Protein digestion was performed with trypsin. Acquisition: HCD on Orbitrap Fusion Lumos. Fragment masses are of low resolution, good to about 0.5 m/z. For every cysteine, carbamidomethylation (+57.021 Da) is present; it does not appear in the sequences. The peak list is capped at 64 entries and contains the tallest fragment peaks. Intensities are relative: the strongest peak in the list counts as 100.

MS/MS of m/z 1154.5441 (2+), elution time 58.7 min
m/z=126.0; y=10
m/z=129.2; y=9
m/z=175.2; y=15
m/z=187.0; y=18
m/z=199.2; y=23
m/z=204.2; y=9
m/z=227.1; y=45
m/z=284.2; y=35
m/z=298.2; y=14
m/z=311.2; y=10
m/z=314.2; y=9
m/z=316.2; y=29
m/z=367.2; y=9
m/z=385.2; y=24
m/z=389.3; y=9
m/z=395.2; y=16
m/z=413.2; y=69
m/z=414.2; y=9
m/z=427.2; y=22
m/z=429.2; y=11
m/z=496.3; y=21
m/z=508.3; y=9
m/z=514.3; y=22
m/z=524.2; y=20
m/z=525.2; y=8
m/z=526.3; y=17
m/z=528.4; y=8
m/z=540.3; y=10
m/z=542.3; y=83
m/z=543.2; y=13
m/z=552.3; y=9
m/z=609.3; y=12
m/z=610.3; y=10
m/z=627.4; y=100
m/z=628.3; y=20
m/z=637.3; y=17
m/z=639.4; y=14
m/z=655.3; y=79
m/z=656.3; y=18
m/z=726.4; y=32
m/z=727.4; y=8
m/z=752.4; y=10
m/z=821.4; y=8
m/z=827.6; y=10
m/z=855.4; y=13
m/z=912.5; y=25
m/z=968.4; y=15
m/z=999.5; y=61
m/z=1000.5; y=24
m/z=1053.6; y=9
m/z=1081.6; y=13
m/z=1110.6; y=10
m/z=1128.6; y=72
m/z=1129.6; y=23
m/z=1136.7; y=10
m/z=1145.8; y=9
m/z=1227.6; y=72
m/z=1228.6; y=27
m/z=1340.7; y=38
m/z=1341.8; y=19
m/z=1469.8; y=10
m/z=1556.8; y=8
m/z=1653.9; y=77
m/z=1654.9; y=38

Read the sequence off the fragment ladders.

Precursor record: m/z 1154.5441 | charge 2+ | neutral mass 2307.074 Da.

Take water plus a proton (19.018) as the start and read the y series from the C-terminus:
y1 175.2: +156.2 = R
y3 389.3: +214.1 = tentatively D + V, or L/I + T, order unknown
y4 552.3: +163.0 = Y
y5 639.4: +87.1 = S
y6 726.4: +87.0 = S
y7 855.4: +129.0 = E
y8 912.5: +57.1 = G
y9 999.5: +87.0 = S
y10 1128.6: +129.1 = E
y11 1227.6: +99.0 = V
y12 1340.7: +113.1 = L/I
y13 1469.8: +129.1 = E
y14 1556.8: +87.0 = S
y15 1653.9: +97.1 = P
Step from the last y ion to MH+: 654.2 = a gap, not read here

Reading from the N-terminal end, the b series starts at a proton (1.007):
b2 227.1: +226.1 = tentatively E + P, or L/I + L/I, order unknown
b3 284.2: +57.1 = G
b4 413.2: +129.0 = E
b5 542.3: +129.1 = E
b6 655.3: +113.0 = L/I
b7 752.4: +97.1 = P
b9 968.4: +216.0 = tentatively D + T, or E + S, order unknown
b10 1081.6: +113.2 = L/I

Result: [226.1]GEELPSELVESGESSY[214.1]R, incomplete where a mass is shown. Mass does not tell L from I, so L stands for either.

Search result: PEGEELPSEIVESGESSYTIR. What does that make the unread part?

226.1 Da is PE, whose residues add up to 226.095.
214.1 Da is TI, whose residues add up to 214.132.
Total: 2307.075 Da calculated, 2307.074 Da from the precursor.

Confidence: very strong
Assigned peaks:
* 627.4 = a6
* 542.3 = b5
* 655.3 = b6
* 1653.9 = y15
* 1227.6 = y11
* 1128.6 = y10
* 413.2 = b4
* 999.5 = y9
* 227.1 = b2
* 1340.7 = y12
* 1654.9 = y15 13C
* 284.2 = b3
* 726.4 = y6
* 1228.6 = y11 13C
* 912.5 = y8
* 1000.5 = y9 13C
* 385.2 = a4
* 1129.6 = y10 13C
* 199.2 = a2
* 514.3 = a5
* 524.2 = b5-H2O
* 1341.8 = y12 13C
* 656.3 = b6 13C
* 637.3 = b6-H2O
* 395.2 = b4-H2O
* 175.2 = y1
* 968.4 = b9
* 639.4 = y5
* 1081.6 = b10
* 855.4 = y7
* 543.2 = b5 13C
* 752.4 = b7
* 827.6 = y15²⁺
* 1469.8 = y13
* 1110.6 = y10-H2O
* 552.3 = y4
* 1145.8 = prec-H2O²⁺
* 389.3 = y3
* 1053.6 = a10
* 414.2 = b4 13C
* 1556.8 = y14
* 525.2 = b5-H2O 13C
* 821.4 = b8-H2O
* 727.4 = y6 13C